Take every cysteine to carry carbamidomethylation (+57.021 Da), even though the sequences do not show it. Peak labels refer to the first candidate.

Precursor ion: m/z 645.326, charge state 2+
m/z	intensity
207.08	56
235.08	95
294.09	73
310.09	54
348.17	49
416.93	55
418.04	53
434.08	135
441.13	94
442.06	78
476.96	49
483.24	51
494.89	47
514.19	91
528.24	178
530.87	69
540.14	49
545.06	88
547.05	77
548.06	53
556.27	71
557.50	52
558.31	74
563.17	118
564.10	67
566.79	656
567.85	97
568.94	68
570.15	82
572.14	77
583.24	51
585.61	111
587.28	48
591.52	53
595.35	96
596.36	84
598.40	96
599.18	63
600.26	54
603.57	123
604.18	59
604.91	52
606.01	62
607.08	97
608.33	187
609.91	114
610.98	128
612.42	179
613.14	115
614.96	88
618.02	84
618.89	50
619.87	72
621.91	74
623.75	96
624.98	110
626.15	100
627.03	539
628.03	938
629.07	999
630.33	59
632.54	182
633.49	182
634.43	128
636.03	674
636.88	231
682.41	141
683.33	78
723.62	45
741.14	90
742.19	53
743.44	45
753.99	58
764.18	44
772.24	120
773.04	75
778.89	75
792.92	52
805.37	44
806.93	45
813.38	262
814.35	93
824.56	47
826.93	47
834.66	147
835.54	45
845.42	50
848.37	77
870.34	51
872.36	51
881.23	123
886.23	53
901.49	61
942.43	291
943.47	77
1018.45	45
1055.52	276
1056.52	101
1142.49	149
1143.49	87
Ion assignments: y2 +YK 310.09 | y5 +SVV 595.35 | y6 +S 682.41 | y7 +M 813.38 | y8 +E 942.43 | y9 +L 1055.52 | y9^2 528.24 | b2 +YA 235.08 | b3 +L 348.17 | b5 +EM 608.33 | a2 207.08 | parent-18^2 636.03 | y6 isotope 683.33 | y7 isotope 814.35 | y8 isotope 943.47 | y9 isotope 1056.52
Best candidate: YALEMSSVVYK
Est. probability: 99%
PTMs: none | Formula: C59H92N12O18S | Monoisotopic mass: 1288.6373 Da | Matched intensity: 22% | Bond coverage: 6 of 10 | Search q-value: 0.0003 | Residues whose order the peaks leave open: Y1-A2, S7-V9, Y10-K11

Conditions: The digestion used trypsin. Fragmentation mode: CID. The fragment scans are low resolution (about ±0.5 m/z).